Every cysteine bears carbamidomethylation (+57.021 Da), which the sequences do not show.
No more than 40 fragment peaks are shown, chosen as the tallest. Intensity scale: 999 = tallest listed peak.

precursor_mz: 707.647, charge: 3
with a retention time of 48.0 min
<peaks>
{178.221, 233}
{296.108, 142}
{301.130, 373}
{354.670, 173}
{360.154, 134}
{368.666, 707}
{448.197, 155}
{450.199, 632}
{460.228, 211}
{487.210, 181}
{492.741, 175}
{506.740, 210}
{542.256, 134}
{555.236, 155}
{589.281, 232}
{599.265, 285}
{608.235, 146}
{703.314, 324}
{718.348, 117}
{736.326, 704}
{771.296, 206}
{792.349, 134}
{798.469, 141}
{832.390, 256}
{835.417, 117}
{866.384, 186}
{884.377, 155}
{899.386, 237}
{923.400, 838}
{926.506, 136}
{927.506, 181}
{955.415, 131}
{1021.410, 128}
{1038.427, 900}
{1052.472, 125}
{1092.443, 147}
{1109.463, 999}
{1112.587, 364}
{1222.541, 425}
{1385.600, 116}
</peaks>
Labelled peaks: 460.228 (y4); 703.314 (y6); 866.384 (y7); 923.400 (y8); 1038.427 (y9); 1109.463 (y10); 555.236 (y10^2); 1222.541 (y11); 1385.600 (y12); 599.265 (b4); 736.326 (b5); 368.666 (b5^2); 899.386 (b6); 450.199 (b6^2); 506.740 (b7^2); 542.256 (b8^2); 1021.410 (y9-17); 1092.443 (y10-17); 360.154 (b5-17^2); 301.130 (int. HY); 448.197 (int. YFH); 608.235 (int. CYFH)
Candidate: KCYFHYLAN(+0.98)GYNENNGR - confident, 99%
Molecular formula: C93H129N27O29S
Share of listed intensity explained: 72%
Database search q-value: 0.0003
Neutral mass: 2119.919 Da
Residues the ladder does not order: K1-F4, N12-E13, N14-R17

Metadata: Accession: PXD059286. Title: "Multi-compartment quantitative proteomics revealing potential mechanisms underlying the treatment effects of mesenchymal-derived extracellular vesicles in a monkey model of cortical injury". Organism: Macaca mulatta. Sample details: material: depleted plasma; health: cortical injury of primary motor cortex; time: 14 days after injury (before second infusion). Proteins were subjected to digestion with trypsin. Recorded with HCD fragmentation (instrument: Orbitrap Fusion Lumos).